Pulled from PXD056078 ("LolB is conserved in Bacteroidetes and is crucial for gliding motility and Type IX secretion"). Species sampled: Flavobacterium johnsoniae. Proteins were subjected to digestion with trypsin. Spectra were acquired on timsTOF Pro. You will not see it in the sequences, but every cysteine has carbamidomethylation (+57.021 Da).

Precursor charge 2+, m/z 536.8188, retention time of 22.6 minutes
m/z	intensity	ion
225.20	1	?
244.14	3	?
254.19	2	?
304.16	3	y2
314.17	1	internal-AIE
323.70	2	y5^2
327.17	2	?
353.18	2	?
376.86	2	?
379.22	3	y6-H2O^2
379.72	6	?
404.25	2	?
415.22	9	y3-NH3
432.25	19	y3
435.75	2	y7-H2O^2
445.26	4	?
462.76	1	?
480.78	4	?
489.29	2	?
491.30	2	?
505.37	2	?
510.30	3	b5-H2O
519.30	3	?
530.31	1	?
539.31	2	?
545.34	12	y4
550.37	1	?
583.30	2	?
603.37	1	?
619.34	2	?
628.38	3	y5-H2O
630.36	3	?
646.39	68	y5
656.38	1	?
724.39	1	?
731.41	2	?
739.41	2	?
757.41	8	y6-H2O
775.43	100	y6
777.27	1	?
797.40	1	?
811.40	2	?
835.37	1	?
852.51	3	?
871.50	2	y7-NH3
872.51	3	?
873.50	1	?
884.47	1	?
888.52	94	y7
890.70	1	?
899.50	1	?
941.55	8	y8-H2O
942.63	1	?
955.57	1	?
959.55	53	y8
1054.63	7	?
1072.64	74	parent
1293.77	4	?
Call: LAIETIKER (confidence 0.99)
Modified residues: none | Chemical formula: C47H85N13O15 | Calculated monoisotopic mass: 1071.6288 Da | Precursor error: -5.4 ppm | Share of listed intensity explained: 84% | Bonds covered: 7 of 8 | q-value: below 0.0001 | Neutral mass: 1071.623 Da | Stretches of unproven order: E8-R9